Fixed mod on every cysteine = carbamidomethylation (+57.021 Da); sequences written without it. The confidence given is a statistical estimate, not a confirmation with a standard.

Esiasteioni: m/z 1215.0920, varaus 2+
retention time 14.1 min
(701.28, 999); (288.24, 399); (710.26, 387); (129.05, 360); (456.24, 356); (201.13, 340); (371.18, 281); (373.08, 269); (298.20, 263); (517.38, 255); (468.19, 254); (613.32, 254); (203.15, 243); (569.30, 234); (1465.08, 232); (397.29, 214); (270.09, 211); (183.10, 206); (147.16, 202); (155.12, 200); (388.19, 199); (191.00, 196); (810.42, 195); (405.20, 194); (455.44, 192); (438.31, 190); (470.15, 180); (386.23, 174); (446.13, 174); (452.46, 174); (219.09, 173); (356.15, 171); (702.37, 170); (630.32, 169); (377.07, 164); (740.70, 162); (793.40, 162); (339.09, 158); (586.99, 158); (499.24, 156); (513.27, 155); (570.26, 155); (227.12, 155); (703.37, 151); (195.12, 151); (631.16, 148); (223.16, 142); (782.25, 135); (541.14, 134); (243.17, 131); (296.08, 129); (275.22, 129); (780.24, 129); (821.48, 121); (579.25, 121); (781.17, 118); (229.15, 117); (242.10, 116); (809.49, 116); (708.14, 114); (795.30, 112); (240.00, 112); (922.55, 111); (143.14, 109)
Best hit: SMDSSDLSDGAVTLQEYLELKK (fairly confident, 90%)
Modified residues: none | Elemental formula: C103H169N25O40S | Matched intensity: 19% | Backbone bonds with an ion: 8 of 21 | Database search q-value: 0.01 | Residues whose order the peaks leave open: S1-M2, D3-Q15
Annotation:
  129.05 y1-H2O
  147.16 y1
  191.00 a2
  201.13 b2-H2O
  219.09 b2
  275.22 y2
  388.19 y3
  517.38 y4
  630.32 y5
  793.40 y6
  795.30 a8
  922.55 y7

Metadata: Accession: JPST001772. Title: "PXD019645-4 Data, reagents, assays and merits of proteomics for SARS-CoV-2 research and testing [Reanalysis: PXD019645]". The protease used was trypsin. Analysis was carried out on Orbitrap Fusion Lumos. Fragment tolerance: 0.5 m/z.